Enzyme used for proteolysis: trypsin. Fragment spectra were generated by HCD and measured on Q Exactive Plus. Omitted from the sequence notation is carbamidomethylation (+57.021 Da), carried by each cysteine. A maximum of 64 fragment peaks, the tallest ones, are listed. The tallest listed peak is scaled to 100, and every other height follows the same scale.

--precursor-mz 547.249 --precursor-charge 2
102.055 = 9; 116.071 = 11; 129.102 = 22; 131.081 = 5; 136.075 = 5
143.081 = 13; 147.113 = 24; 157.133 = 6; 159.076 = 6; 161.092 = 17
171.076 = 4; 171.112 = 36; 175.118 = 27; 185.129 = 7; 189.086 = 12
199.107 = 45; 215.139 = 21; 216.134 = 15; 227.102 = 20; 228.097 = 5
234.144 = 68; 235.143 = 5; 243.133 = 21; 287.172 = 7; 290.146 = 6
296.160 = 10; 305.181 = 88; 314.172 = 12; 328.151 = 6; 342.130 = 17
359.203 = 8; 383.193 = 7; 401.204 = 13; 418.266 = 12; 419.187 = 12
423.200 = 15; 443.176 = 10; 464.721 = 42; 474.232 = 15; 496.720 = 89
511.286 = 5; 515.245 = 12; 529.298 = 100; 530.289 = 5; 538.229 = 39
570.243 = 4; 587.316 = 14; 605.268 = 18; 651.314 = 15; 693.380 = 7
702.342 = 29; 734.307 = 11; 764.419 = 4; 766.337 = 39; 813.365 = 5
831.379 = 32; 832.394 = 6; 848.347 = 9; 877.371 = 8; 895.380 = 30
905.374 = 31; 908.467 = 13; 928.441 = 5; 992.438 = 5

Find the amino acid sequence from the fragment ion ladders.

Taking the precursor at m/z 547.249 with its charge of 2+, we get a neutral mass of 1092.483 Da.

y ladder (C-terminus first), start = water + proton (19.018):
y1 175.118: +156.100 = R
y3 423.200: +248.082 = possibly M(+15.99) + T
y4 538.229: +115.029 = D
y5 651.314: +113.085 = L/I
y6 766.337: +115.023 = D
y7 895.380: +129.043 = E
y8 992.438: +97.058 = P
From the last y ion to the whole peptide (MH+): 101.05 = T

b ions read from the N-terminal end; the starting point is a proton (1.007):
b2 199.107: +198.100 = possibly P + T
b3 328.151: +129.044 = E
b4 443.176: +115.025 = D

These singly charged ions give only part of the sequence: TPEDLD(248.082 Da)R. L is written for L/I.

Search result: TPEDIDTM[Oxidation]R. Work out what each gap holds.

The gap of 248.082 is TM[Oxidation], calculated 248.083.
Calculated mass 1092.476 Da; observed 1092.483 Da.

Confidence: fairly high, 90%
Annotated peaks: [(496.720, "y(8)²⁺"), (199.107, "b(2)"), (464.721, "y(8)-CH4SO²⁺"), (766.337, "y(6)"), (538.229, "y(4)"), (171.112, "a(2)"), (831.379, "y(7)-CH4SO"), (895.380, "y(7)"), (702.342, "y(6)-CH4SO"), (175.118, "y(1)"), (342.130, "int(PED)"), (423.200, "y(3)"), (651.314, "y(5)"), (474.232, "y(4)-CH4SO"), (587.316, "y(5)-CH4SO"), (515.245, "parent-CH4SO²⁺"), (443.176, "b(4)"), (102.055, "Imm-E"), (359.203, "y(3)-CH4SO"), (877.371, "y(7)-H2O"), (328.151, "b(3)"), (928.441, "y(8)-CH4SO"), (992.438, "y(8)"), (570.243, "int(PEDID)")]